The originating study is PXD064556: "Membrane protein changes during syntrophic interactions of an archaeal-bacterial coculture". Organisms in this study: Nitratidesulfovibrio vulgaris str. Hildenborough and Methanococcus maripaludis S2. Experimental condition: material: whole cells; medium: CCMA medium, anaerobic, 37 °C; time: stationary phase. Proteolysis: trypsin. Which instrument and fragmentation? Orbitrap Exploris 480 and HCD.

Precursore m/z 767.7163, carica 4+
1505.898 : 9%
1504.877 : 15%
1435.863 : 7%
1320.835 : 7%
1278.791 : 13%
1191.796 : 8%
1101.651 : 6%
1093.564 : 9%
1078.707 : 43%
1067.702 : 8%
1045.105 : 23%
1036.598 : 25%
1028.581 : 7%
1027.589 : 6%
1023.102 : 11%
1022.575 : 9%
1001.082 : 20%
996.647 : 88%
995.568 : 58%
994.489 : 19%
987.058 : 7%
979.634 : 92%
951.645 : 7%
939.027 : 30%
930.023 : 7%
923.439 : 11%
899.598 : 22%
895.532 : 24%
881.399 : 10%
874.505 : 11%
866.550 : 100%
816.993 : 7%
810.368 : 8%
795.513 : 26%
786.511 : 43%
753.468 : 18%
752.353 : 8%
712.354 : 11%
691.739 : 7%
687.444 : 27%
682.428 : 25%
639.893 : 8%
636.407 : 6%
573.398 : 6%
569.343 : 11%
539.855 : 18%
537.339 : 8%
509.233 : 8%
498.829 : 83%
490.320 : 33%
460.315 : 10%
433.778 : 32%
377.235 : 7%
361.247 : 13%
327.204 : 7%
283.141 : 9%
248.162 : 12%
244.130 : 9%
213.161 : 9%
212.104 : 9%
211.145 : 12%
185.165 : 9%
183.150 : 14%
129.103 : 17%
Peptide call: LARLDILALVLEDKPEPNAPLVNIVLTK (99%)
Elemental formula: C141H243N35O40
Theoretical neutral mass: 3066.8057 Da
Intensity explained: 88%
Backbone bonds with an ion: 20 of 27
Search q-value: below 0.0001
From protein: Aldehyde:ferredoxin oxidoreductase, tungsten-containing (aor, Q72CV4)
Organism: Nitratidesulfovibrio vulgaris
Explained peaks:
| m/z | ion |
|---|---|
| 866.550 | b8 |
| 979.634 | b9 |
| 996.647 | y9 |
| 498.829 | y9++ |
| 995.568 | y18++ |
| 1078.707 | b10 |
| 786.511 | y7 |
| 490.320 | b9++ |
| 433.778 | b8++ |
| 939.027 | y17++ |
| 687.444 | y6 |
| 795.513 | b7 |
| 1036.598 | b19++ |
| 682.428 | b6 |
| 895.532 | b16++ |
| 1045.105 | y19++ |
| 899.598 | y8 |
| 1001.082 | b18++ |
| 539.855 | b10++ |
| 129.103 | y1-H2O |
| 1504.877 | y14 |
| 183.150 | int(PL-CO) |
| 361.247 | y3 |
| 1278.791 | y12 |
| 248.162 | y2 |
| 211.145 | int(PL) |
| 874.505 | y16++ |
| 569.343 | b5 |
| 460.315 | y4 |
| 185.165 | int(LV-CO) |
| 283.141 | int(PNA) |
| 212.104 | int(PN) |
| 213.161 | int(LV) |
| 244.130 | int(DK) |
| 1191.796 | b11 |
| 537.339 | int(PLVNI) |
| 639.893 | y12++ |
| 1067.702 | y10 |
| 930.023 | y17-H2O++ |
| 816.993 | y15++ |
| 987.058 | y18-NH3++ |
| 951.645 | a9 |
| 327.204 | int(LVN) |
| 1320.835 | b12 |
| 1435.863 | b13 |
| 573.398 | y5 |
| 636.407 | int(PLVNIV) |
| 1027.589 | b19-H2O++ |
| 1101.651 | y20++ |